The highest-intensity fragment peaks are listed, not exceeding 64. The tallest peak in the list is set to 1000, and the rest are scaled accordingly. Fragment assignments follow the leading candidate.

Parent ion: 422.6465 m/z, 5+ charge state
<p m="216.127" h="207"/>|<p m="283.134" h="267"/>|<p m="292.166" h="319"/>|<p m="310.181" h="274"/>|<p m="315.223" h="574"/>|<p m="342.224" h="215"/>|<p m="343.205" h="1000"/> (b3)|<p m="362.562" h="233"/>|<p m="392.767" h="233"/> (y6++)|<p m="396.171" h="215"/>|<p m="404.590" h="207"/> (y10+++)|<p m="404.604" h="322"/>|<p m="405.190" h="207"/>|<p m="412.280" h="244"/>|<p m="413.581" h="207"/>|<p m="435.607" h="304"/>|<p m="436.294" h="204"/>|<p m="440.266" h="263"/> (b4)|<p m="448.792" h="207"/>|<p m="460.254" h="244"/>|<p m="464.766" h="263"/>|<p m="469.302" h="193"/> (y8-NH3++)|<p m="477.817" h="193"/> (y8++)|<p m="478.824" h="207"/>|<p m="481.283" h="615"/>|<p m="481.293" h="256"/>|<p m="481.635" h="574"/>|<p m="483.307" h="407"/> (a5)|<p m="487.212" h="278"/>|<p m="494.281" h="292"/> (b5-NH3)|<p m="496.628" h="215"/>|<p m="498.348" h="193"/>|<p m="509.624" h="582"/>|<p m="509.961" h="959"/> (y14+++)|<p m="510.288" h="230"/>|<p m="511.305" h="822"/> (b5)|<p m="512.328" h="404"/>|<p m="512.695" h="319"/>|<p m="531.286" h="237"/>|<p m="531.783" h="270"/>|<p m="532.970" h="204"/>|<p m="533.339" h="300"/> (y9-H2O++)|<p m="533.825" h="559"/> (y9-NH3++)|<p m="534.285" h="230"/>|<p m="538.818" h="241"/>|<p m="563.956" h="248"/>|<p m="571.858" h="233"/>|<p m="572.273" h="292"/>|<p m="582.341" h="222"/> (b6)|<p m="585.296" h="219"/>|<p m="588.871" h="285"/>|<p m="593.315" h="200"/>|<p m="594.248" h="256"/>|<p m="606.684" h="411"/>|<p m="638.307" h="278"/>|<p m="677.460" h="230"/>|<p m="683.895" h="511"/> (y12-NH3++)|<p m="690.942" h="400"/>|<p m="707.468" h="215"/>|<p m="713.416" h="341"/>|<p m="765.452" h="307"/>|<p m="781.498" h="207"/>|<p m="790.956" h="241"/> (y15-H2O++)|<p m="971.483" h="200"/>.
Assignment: RSVPAASGGDKEAVARRLLR
P(correct): 90%
Other contenders: -
Molecular formula: C88H157N33O27 | Monoisotopic mass: 2108.1927 Da | Matched intensity: 32% | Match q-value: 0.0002 | From protein: Neurabin-2 (Ppp1r9b, Q6R891) | Residues: 153-172 | Measured neutral mass: 2108.196 Da

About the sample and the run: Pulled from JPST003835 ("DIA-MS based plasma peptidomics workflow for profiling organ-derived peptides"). Species of origin: Mus musculus. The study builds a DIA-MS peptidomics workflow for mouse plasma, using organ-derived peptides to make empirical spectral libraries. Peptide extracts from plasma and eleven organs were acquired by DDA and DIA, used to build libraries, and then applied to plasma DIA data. Peptides analyzed as is, no protease digest. Instrument | timsTOF HT.